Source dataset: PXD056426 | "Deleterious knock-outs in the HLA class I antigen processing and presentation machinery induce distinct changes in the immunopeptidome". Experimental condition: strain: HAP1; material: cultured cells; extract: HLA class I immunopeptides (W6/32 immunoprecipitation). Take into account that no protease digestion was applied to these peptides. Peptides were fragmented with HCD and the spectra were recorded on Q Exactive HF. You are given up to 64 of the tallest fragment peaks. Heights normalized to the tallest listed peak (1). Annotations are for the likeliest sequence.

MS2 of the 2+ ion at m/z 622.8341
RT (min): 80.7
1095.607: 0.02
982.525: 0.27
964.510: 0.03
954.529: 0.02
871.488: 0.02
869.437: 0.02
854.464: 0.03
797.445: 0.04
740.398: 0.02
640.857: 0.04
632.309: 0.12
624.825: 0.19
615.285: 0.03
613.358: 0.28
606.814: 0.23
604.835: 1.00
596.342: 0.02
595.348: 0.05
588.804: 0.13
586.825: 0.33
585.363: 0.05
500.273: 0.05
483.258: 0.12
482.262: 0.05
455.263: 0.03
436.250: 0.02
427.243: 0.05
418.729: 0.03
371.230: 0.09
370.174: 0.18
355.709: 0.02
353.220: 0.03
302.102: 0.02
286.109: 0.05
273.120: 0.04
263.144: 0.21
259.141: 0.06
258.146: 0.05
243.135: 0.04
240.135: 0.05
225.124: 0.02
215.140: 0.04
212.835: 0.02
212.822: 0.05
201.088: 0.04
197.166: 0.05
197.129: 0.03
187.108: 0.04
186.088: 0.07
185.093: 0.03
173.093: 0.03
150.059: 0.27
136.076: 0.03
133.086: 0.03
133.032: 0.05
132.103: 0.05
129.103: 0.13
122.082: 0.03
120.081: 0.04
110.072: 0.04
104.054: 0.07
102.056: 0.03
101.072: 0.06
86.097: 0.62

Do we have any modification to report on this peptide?
No, nothing to report.

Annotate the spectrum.
  150.059 y1
  263.144 y2
  632.309 y6
  258.146 b2
  371.230 b3
  500.273 b4
  613.358 b5
  355.709 b6^2
  797.445 b7
  854.464 b8
  982.525 b9
  1095.607 b10
  615.285 y6-17
  240.135 b2-18
  353.220 b3-18
  482.262 b4-18
  595.348 b5-18
  418.729 b8-18^2
  964.510 b9-18
  585.363 a5
  954.529 a9
  185.093 internal PS
  186.088 internal GQ
  215.140 internal EI-28
  225.124 internal EI-18
  243.135 internal EI
  273.120 internal SGQ
  370.174 internal PSGQ
  483.258 internal PSGQL
  86.097 L/I immonium
  101.072 Q immonium
  102.056 E immonium
  104.054 M immonium

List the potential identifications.
KEIELPSGQLM (99%)

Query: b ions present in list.
b2, b3, b4, b5, b6, b7, b8, b9 and b10.